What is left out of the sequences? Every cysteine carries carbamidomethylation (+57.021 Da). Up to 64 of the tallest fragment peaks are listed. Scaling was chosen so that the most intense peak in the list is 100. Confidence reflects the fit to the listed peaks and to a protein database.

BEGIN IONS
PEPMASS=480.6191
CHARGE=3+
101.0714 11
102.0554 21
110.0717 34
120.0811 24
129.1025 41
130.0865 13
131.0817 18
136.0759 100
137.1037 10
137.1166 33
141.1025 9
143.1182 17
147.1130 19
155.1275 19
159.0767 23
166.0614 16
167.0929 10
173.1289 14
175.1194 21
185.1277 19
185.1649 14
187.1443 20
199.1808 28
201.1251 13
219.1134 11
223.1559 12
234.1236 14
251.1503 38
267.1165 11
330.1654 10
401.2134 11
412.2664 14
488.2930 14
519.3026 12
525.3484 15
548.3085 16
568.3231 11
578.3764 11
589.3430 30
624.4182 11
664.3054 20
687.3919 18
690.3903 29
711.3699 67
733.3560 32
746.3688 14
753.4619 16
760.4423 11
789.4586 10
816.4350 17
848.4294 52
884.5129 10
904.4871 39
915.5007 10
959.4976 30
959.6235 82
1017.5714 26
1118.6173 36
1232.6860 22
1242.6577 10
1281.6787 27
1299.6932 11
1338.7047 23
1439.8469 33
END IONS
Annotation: 155.13 y1 +K[+8.0142] | 412.27 y4 +SGI | 525.35 y5 +L | 624.42 y6 +V | 753.46 y7 +E | 519.30 b4 | 687.39 b6 +PA | 816.44 b7 +E | 915.50 b8 +V | 137.12 y1-18 | 251.15 b4-18(2+) | 1439.85 precursor | 102.06 immonium E
Peptide call: R[+10.0083]K[+8.0142]SEPAEVLSGIK[+8.0142]
Confidence in the match: 0.90
Other contenders: none close
PTMs: a heavy SILAC label on R1, a heavy SILAC label on K2 and a heavy SILAC label on K13
Mass error: +0.1 ppm
Share of listed intensity explained: 18%
Bond coverage: 6 of 12
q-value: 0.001
Neutral mass: 1438.835 Da
Residues whose order the peaks leave open: R1-E4, P5-A6, S10-I12

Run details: Source species: Gallus gallus. Conditions of this sample: material: mitotic chromosome scaffold; silac mix: SMC2 on versus SMC2 off. Protease for the digest: trypsin. Instrument = LTQ Orbitrap Velos.